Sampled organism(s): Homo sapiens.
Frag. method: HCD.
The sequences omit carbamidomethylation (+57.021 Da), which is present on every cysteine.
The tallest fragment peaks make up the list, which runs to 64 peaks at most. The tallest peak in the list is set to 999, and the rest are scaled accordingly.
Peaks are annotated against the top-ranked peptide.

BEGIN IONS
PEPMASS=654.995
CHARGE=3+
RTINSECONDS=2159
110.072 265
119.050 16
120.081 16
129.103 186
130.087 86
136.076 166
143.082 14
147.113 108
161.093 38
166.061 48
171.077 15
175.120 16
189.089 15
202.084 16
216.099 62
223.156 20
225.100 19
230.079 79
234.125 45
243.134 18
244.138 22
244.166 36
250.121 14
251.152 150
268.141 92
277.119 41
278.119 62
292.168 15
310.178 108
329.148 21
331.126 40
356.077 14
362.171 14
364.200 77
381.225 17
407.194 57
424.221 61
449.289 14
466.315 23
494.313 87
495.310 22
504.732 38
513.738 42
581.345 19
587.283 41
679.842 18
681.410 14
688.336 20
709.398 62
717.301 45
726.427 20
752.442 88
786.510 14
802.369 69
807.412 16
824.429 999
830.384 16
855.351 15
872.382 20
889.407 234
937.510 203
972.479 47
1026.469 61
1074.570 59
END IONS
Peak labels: 110.072 is immonium H, 129.103 is y1-H2O, 130.087 is y1-NH3, 136.076 is immonium Y, 147.113 is y1, 202.084 is internal-SN, 216.099 is internal-SQ, 223.156 is internal-IH-CO, 225.100 is internal-HS, 251.152 is internal-IH, 268.141 is b2, 292.168 is y2-H2O, 310.178 is y2, 331.126 is internal-SQD, 364.200 is b3-NH3, 381.225 is b3, 407.194 is y3-NH3, 424.221 is y3, 466.315 is a4, 494.313 is b4, 504.732 is y8-H2O++, 513.738 is y8++, 581.345 is b5, 587.283 is y4, 679.842 is b12-H2O++, 681.410 is a6, 688.336 is y5, 709.398 is b6, 802.369 is y6, 807.412 is b7-NH3, 824.429 is b7, 872.382 is y7-NH3, 889.407 is y7, 937.510 is b8, 1026.469 is y8, 1074.570 is b9
Best hit: [Gln->pyro-Glu]-QRLISQDIHSNTYNYK
Confidence in the match: secure
Not ruled out: -
Mods: cyclisation to pyroglutamate on the N-terminus | Elemental formula: C86H131N25O28 | Calculated mass: 1961.9595 Da | Share of listed intensity explained: 81% | Bonds covered: 14 of 15 | From protein: 60S ribosomal export protein NMD3 (NMD3, Q96D46) | Protein positions: 224-239 | Neutral mass: 1961.963 Da | Residues whose order the peaks leave open: Q1-R2